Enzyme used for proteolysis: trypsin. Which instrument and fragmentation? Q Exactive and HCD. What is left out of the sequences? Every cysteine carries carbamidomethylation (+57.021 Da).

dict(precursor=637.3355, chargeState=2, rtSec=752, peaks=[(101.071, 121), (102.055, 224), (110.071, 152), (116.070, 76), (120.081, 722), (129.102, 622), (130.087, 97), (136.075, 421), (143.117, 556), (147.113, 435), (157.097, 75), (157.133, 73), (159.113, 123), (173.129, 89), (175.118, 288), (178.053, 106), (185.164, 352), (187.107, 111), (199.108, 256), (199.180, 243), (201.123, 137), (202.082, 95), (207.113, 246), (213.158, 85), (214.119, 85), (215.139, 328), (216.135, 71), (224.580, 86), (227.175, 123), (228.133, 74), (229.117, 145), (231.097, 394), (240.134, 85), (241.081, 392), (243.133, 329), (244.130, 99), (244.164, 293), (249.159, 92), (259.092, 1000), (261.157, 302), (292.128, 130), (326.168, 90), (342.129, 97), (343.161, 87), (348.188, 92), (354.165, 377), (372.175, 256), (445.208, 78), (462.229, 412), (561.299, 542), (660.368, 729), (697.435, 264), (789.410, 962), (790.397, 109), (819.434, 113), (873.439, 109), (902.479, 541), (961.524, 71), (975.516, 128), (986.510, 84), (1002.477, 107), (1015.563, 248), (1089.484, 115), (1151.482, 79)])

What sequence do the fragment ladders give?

The precursor at m/z 637.3355, charge 2+, has a neutral mass of 1272.656 Da.

The y ions, taken from the C-terminus, build up from water plus a proton (19.018):
y1 147.113: +128.095 = K
y2 261.157: +114.044 = N
y3 348.188: +87.031 = S
y4 462.229: +114.041 = N
y5 561.299: +99.070 = V
y6 660.368: +99.069 = V
y7 789.410: +129.042 = E
What remains between the final y ion and the whole peptide (MH+)? 484.25 = a gap that this step does not resolve

For the b series, read from the N-terminus and start from a proton (1.007):
b2 259.092: +258.085 = perhaps E + E
b3 372.175: +113.083 = L/I

b 372.175 plus y 789.410 differs from the neutral mass plus two protons by 113.09 = L/I

Together the steps give (258.085 Da)LLEVVNSNK, with each open stretch written as its mass. Each L may be isoleucine.

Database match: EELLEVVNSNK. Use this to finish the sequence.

The gap of 258.085 is EE, calculated 258.085.
Calculated mass 1272.656 Da; observed 1272.656 Da.

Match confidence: 0.99
Peak identities:
259.092 → b2
789.410 → y7
660.368 → y6
129.102 → y1-H2O
561.299 → y5
147.113 → y1
462.229 → y4
231.097 → a2
241.081 → b2-H2O
354.165 → b3-H2O
243.133 → internal-EL
215.139 → internal-EL-CO
261.157 → y2
372.175 → b3
199.180 → internal-LL-CO
102.055 → a1
229.117 → internal-EV
201.123 → internal-EV-CO
227.175 → internal-LL
244.130 → y2-NH3
130.087 → y1-NH3
202.082 → internal-NS
348.188 → y3
214.119 → internal-VN
445.208 → y4-NH3